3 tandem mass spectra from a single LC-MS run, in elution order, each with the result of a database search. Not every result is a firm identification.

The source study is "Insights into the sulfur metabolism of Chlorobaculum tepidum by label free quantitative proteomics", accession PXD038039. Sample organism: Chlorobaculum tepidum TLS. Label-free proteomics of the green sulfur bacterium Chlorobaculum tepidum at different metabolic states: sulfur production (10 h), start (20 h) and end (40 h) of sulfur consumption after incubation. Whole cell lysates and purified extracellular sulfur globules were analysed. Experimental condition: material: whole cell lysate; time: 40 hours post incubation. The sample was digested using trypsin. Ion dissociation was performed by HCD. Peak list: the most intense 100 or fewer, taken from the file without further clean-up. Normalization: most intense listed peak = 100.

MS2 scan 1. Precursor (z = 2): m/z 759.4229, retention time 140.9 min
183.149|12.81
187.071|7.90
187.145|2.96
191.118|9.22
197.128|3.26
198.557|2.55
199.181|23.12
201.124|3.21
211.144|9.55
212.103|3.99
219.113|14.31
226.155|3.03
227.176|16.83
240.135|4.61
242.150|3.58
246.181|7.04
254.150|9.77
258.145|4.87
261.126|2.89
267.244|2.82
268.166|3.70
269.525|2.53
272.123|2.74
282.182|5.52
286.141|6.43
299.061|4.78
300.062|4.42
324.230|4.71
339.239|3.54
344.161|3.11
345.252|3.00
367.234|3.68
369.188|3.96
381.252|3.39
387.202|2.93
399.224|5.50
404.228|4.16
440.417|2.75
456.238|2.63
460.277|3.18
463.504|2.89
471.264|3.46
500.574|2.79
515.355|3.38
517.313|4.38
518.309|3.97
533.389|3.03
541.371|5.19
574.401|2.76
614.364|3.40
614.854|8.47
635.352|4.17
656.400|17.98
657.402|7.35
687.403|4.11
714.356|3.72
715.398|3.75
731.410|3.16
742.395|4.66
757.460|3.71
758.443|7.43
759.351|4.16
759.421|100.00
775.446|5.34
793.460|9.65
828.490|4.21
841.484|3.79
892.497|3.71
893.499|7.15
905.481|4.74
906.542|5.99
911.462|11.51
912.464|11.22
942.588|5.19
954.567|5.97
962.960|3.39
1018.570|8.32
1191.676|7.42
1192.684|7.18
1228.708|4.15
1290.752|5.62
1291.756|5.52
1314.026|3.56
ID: FAAPILM(ox)AGN(deam)GIVVK (confidence 98%)
Theoretical neutral mass: 1516.8323 Da; Intensity explained: 34%; From protein: Aldehyde dehydrogenase family protein (CT1573, Q8KC53); Residues: 139-153; Protein's organism: Chlorobaculum tepidum; Precursor neutral mass: 1516.831 Da
Peak assignments:
246.181,y(2)+
345.252,y(3)+
515.355,y(5)+
687.403,y(7)+
905.481,y(9)+
1018.570,y(10)+
1228.708,y(12)+
614.854,y(12)++
219.113,b(2)+
387.202,b(4)+
841.484,y(9)-CH4SO+
954.567,y(10)-CH4SO+
369.188,b(4)-H2O+
742.395,b(7)-H2O+
191.118,a(2)+
759.421,precursor++

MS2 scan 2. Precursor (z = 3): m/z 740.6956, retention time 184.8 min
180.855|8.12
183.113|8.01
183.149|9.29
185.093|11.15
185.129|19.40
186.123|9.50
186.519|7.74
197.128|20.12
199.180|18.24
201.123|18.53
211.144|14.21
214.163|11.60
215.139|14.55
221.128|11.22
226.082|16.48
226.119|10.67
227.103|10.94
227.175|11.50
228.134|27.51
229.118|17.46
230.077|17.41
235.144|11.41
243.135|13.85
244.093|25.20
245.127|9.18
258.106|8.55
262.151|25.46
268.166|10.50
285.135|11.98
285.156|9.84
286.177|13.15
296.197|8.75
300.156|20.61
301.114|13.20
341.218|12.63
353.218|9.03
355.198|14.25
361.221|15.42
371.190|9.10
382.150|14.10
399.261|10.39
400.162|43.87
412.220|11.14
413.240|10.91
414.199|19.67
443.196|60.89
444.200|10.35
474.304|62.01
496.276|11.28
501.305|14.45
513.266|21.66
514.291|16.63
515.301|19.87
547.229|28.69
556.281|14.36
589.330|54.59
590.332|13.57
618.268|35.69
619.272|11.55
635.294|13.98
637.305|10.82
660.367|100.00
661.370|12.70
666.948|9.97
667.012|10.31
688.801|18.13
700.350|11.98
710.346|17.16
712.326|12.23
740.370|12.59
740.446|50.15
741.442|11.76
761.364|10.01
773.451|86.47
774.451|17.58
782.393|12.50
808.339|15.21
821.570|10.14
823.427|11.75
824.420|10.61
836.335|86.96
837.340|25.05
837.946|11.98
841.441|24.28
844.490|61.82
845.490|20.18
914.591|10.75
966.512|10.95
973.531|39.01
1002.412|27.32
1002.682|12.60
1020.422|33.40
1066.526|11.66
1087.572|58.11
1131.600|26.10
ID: DFHFAW(diox)PSLNEALADLVSR (confidence 90%)
Theoretical neutral mass: 2219.0647 Da; Intensity explained: 58%; From protein: TIGR01777 family protein (CT0131, Q8KG37); Residues: 293-311; Protein's organism: Chlorobaculum tepidum; Precursor neutral mass: 2219.065 Da
Peak assignments:
262.151,y(2)+
361.221,y(3)+
474.304,y(4)+
589.330,y(5)+
660.367,y(6)+
773.451,y(7)+
844.490,y(8)+
973.531,y(9)+
1087.572,y(10)+
400.162,b(3)+
547.229,b(4)+
618.268,b(5)+
836.335,b(6)+
1020.422,b(8)+
688.801,b(11)++
245.127,y(2)-NH3+
382.150,b(3)-H2O+
1002.412,b(8)-H2O+
808.339,a(6)+
183.113,internal SL-H2O
185.093,internal PS
185.129,internal AL
201.123,internal SL
226.082,internal NE-H2O
228.134,internal LN
229.118,internal DL
244.093,internal NE
285.135,internal FH
300.156,internal LAD
371.190,internal ALAD
412.220,internal PSLN
413.240,internal LADL
590.332,y(5)+ M+1
619.272,b(5)+ M+1
661.370,y(6)+ M+1
774.451,y(7)+ M+1
837.340,b(6)+ M+1
845.490,y(8)+ M+1

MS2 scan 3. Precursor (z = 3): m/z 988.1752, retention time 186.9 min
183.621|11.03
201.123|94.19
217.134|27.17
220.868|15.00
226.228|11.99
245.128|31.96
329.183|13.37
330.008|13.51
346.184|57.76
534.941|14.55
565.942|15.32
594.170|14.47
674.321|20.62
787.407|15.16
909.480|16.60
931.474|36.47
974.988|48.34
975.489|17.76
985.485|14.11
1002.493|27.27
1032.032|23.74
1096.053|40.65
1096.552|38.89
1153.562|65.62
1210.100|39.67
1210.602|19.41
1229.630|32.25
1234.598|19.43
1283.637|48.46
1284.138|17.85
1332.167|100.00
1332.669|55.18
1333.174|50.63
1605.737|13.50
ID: TVVPFLDELSPEALSIGAVNTIVNDNGR with a sodium ion in place of a proton (+21.982 Da); the site is not settled (confidence 40%)
Precursor neutral mass: 2961.504 Da
Peak assignments:
346.184,y(3)+
674.321,y(6)+
787.407,y(7)+
1002.493,y(9)+
1229.630,y(12)+
931.474,y(18)++
974.988,y(19)++
1096.053,y(21)++
1153.562,y(22)++
1210.100,y(23)++
1283.637,y(24)++
1332.167,y(25)++
201.123,b(2)+
217.134,internal PF-CO
245.128,internal PF
329.183,internal NTI
975.489,y(19)++ M+1
1096.552,y(21)++ M+1
1210.602,y(23)++ M+1
1284.138,y(24)++ M+1
1332.669,y(25)++ M+1
1333.174,y(25)++ M+2